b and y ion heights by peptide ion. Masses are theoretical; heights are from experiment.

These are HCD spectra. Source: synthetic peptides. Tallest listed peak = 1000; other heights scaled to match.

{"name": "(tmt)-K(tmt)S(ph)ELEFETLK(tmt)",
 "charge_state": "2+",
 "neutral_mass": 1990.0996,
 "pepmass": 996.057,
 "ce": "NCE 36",
 "mass": [376.276, 489.360, 587.428, 590.407, 719.450, 866.518, 995.561, 996.553, 1108.645, 1237.688],
 "RelativeIntensity": [1000, 350, 540, 410, 110, 210, 160, 160, 70, 40],
 "label": ["y_1", "y_2", "b_1", "y_3", "y_4", "y_5", "y_6", "b_4", "y_7", "y_8"]}

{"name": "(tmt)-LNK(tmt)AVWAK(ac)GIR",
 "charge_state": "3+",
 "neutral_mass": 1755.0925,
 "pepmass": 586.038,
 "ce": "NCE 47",
 "mass": [175.119, 288.203, 343.254, 345.224, 407.781, 443.300, 457.297, 492.834, 515.330, 585.874, 586.367, 621.392, 650.409, 706.445, 707.430, 734.956, 772.446, 814.555, 871.515, 885.592, 942.552, 984.661, 1170.740],
 "RelativeIntensity": [1000, 80, 410, 190, 420, 730, 250, 730, 150, 260, 430, 130, 20, 20, 60, 20, 240, 50, 140, 80, 170, 50, 20],
 "label": ["y_1", "y_2", "b_1", "y_3", "b_3++", "b_4++", "b_2", "b_5++", "y_4", "b_6++", "y_5", "b_7++", "y_9++", "b_8++", "y_10++", "b_9++", "y_6", "b_3", "y_7", "b_4", "y_8", "b_5", "b_6"]}

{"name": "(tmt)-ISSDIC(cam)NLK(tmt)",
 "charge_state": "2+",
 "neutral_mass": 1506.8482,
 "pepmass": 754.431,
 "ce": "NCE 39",
 "mass": [343.254, 376.276, 430.286, 489.360, 517.318, 603.403, 632.345, 763.433, 876.517, 905.460, 991.544, 1019.503, 1078.576, 1132.587, 1165.608],
 "RelativeIntensity": [610, 620, 270, 240, 80, 210, 1000, 340, 410, 200, 170, 260, 120, 180, 430],
 "label": ["b_1", "y_1", "b_2", "y_2", "b_3", "y_3", "b_4", "y_4", "y_5", "b_6", "y_6", "b_7", "y_7", "b_8", "y_8"]}